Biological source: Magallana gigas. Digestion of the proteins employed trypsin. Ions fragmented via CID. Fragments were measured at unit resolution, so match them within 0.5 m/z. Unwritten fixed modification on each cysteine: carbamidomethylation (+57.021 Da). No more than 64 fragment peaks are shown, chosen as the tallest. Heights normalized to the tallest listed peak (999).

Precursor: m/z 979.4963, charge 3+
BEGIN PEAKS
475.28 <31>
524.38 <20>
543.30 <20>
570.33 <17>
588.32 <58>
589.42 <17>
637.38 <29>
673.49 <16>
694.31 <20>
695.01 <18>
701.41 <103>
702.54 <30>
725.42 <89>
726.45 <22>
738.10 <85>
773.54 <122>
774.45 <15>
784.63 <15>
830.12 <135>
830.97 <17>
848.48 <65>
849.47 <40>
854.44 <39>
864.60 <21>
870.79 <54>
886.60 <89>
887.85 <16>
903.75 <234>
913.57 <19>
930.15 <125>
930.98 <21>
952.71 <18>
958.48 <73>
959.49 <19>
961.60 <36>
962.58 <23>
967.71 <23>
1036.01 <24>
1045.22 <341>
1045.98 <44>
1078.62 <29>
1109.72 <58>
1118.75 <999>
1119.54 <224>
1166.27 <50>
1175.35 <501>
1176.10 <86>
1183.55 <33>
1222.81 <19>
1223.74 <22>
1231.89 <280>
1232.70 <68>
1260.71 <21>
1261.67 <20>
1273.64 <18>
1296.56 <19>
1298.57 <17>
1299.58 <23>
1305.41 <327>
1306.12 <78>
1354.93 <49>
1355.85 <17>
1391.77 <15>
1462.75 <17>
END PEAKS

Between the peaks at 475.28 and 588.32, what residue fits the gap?
The distance between the peaks is 113.04, which fits the residue mass of leucine or isoleucine (L/I), 113.08.

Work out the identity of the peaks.
475.28 b4
588.32 b5
589.42 b5 13C
694.31 y13^2
701.41 b6
702.54 b6 13C
725.42 y7
726.45 y7 13C
738.10 y14^2
773.54 y15^2
830.12 y16^2
848.48 b7
849.47 b7 13C
854.44 y8
886.60 y17^2
903.75 y25^3
930.15 y18^2
1036.01 y20-18^2
1045.22 y20^2
1109.72 y21-18^2
1118.75 y21^2
1175.35 y22^2
1183.55 y11
1231.89 y23^2
1260.71 b11-18
1261.67 b11-18 13C
1305.41 y24^2
1354.93 y25^2

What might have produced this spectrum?
* DLVM[+15.9949]LLFETSLLASGFSLEEPGTHASR, probability 99%

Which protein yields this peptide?
Histidine kinase/HSP90-like ATPase domain-containing protein (A0A8W8HTP1), residues 673 to 699 (shared; other genes: 8).

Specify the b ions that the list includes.
b4, b5, b6 and b7.